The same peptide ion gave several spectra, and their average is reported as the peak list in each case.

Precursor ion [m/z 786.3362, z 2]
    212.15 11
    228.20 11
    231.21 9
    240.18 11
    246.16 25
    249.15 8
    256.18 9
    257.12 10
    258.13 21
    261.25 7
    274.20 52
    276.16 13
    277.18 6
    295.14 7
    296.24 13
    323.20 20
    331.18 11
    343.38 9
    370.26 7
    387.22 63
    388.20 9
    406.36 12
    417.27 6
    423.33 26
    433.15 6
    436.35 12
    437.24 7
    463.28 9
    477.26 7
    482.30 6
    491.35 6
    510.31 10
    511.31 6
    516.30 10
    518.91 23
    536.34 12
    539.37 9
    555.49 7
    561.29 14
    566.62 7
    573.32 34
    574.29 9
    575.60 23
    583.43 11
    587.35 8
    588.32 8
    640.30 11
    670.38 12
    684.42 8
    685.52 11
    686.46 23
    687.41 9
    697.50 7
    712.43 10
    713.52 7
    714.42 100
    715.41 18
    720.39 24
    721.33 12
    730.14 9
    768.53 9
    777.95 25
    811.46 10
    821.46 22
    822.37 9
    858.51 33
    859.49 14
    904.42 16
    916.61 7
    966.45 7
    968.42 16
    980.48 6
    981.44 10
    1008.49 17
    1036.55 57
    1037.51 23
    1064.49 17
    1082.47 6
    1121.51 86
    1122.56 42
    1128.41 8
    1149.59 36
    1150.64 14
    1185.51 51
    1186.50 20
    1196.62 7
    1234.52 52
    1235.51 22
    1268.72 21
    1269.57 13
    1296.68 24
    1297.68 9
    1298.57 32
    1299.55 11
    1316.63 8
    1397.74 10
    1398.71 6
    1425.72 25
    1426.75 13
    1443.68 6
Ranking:
  LC(+57.02)LGC(+57.02)M(+15.99)TFGEPDR	0.99
Modifications: carbamidomethylation on C2, carbamidomethylation on C5 and oxidation on M6
Calculated monoisotopic mass: 1570.6578 Da
Explained intensity: 25%
From protein: 1-deoxyxylulose-5-phosphate synthase YajO (yajO, P77735)
Location: 16-28
Taxon: Escherichia coli
Matched peaks: 246.16: a2, 256.18: b2-18, 274.20: b2, 387.22: y3 or b3, 516.30: y4, 573.32: y5, 574.29: y5+i, 720.39: y6, 721.33: y6+i, 821.46: y7, 822.37: y7+i, 968.42: y8, 981.44: b8-18, 1128.41: y9, 1185.51: y10, 1186.50: y10+i, 1298.57: y11, 1299.55: y11+i, 1397.74: b12, 1398.71: b12+i

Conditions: The sample was obtained from Escherichia coli. The technique used to fragment the peptides was HCD. Expect fragment mass errors of up to 0.5 m/z.